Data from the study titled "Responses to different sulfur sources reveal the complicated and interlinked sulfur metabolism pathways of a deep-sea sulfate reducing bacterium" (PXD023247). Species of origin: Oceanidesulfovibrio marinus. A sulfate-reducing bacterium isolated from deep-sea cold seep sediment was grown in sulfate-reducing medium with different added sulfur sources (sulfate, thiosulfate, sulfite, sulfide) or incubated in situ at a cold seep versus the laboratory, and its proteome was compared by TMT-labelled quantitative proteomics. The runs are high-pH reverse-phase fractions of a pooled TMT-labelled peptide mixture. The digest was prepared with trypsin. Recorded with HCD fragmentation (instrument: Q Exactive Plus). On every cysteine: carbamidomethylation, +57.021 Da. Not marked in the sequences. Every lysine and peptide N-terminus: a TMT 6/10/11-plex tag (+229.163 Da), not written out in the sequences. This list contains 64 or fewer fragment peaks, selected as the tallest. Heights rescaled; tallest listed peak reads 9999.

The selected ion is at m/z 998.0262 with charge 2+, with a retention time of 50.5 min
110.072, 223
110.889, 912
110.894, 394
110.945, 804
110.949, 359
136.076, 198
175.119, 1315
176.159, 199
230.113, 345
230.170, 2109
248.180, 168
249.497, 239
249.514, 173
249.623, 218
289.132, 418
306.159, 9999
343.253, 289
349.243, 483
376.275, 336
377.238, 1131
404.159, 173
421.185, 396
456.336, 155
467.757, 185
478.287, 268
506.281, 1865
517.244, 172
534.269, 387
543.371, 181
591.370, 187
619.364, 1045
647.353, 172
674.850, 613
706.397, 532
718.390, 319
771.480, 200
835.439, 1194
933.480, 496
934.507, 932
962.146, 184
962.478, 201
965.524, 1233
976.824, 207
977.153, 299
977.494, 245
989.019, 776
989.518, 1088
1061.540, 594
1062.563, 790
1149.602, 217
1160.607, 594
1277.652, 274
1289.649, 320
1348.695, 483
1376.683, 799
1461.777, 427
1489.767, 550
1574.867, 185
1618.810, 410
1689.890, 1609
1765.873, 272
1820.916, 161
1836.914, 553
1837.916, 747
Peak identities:
175.119,y1 +R
306.159,y2 +M
421.185,y3 +D
534.269,y4 +L
647.353,y5 +I
718.390,y6 +A
933.480,y8 +SQ
1061.540,y9 +Q
1160.607,y10 +V
1289.649,y11 +E
1376.683,y12 +S
1489.767,y13 +L
1618.810,y14 +E
377.238,b1 +F
506.281,b2 +E
619.364,b3 +L
706.397,b4 +S
835.439,b5 +E
934.507,b6 +V
1062.563,b7 +Q
1149.602,b8 +S
1277.652,b9 +Q
1348.695,b10 +A
1461.777,b11 +I
1574.867,b12 +L
1689.890,b13 +D
1820.916,b14 +M
289.132,y2-NH3
404.159,y3-NH3
517.244,y4-NH3
349.243,a1
478.287,a2
591.370,a3
989.019,prec-H2O++
989.518,prec-NH3++
230.170,cleaved tag
Candidates: {"FELSEVQSQAILDMR": "high"}
Monoisotopic mass: 1994.0346 Da | Precursor error: +1.6 ppm | Stretches of unproven order: none